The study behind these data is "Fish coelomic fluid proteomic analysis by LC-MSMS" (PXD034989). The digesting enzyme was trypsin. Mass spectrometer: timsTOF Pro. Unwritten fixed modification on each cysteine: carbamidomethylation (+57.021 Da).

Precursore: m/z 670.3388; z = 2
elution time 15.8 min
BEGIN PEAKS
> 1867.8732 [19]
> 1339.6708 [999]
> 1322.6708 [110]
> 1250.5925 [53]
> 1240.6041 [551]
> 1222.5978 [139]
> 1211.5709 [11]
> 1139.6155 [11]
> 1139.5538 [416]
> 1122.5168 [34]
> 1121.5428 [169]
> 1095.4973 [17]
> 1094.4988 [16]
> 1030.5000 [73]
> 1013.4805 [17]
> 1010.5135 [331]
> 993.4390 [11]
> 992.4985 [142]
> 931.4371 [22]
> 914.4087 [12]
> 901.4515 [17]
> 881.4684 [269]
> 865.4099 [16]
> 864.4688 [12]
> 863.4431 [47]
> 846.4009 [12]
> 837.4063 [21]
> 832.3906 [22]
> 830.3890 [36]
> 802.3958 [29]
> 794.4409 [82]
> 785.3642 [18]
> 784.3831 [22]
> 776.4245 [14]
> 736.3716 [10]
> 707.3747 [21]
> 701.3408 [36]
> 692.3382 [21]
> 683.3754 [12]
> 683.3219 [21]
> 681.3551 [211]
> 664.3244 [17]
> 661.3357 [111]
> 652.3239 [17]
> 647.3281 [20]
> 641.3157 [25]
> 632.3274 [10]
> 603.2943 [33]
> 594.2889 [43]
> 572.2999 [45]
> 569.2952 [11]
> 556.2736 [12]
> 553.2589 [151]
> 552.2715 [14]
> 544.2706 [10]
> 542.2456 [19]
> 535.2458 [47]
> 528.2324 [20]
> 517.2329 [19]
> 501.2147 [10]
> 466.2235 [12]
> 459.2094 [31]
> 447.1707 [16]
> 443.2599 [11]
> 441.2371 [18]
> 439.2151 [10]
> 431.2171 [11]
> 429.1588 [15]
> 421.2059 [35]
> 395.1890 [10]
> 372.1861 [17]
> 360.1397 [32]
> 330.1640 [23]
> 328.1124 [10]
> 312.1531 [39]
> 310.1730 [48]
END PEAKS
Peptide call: VTEESIKNEYK
Confidence in the match: firm, 99%
Mods: none
Elemental formula: C58H94N14O22
Share of listed intensity explained: 81%
Backbone bonds with an ion: 9 of 10
Neutral mass: 1338.663 Da
Residues whose order the peaks leave open: Y10-K11
Assignments: y2 (310.1730), b3-H2O (312.1531), b3 (330.1640), internal-TEE (360.1397), internal-KNE (372.1861), y3-H2O (421.2059), y3 (439.2151), y7²⁺ (441.2371), internal-SIKN (443.2599), internal-TEES (447.1707), b4 (459.2094), b5-H2O (528.2324), y4-H2O (535.2458), y4 (553.2589), b6-H2O (641.3157), precursor-H2O²⁺ (661.3357), y5-NH3 (664.3244), y5 (681.3551), y6-H2O (776.4245), y6 (794.4409), y7 (881.4684), b8 (901.4515), y8-H2O (992.4985), y8 (1010.5135), b9-NH3 (1013.4805), b9 (1030.5000), y9-H2O (1121.5428), y9-NH3 (1122.5168), y9 (1139.5538), y10-H2O (1222.5978), y10 (1240.6041), precursor (1339.6708)